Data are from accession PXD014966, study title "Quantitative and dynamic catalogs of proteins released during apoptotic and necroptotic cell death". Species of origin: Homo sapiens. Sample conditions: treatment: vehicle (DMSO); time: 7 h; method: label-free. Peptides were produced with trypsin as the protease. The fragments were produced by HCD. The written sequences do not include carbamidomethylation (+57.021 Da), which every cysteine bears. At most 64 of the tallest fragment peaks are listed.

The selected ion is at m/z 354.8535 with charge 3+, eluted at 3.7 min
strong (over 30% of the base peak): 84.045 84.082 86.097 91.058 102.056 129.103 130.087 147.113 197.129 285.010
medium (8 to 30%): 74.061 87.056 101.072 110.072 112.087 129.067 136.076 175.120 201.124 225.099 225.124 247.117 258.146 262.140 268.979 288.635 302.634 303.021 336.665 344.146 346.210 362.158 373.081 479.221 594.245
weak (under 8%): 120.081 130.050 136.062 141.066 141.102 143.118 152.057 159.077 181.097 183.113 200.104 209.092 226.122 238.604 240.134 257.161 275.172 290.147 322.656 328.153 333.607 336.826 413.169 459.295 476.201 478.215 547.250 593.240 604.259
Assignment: SHHNQLAQK - 99%
Mods: none
Calculated mass: 1061.5366 Da
Matched intensity: 47%
Bonds covered: 7 of 8
Protein: Nuclear migration protein nudC (NUDC, Q9Y266)
Species: Homo sapiens
Measured neutral mass: 1061.539 Da
Stretches of unproven order: S1-H2
Matched peaks: 86.10 [L/I immonium] | 84.08 [K-NH3 immonium] | 129.10 [y1-H2O+] | 147.11 [y1+] | 84.05 [Q-NH3 immonium] | 130.09 [y1-NH3+] | 110.07 [H immonium] | 101.07 [Q immonium] | 346.21 [y3+] | 344.15 [b3-H2O+] | 302.63 [b5++] | 87.06 [N immonium] | 74.06 [y1++] | 225.10 [b2+] | 258.15 [y2-NH3+] | 362.16 [b3+] | 604.26 [b5+] | 238.60 [b4++] | 459.30 [y4+] | 275.17 [y2+] | 476.20 [b4+] | 257.16 [y2-H2O+]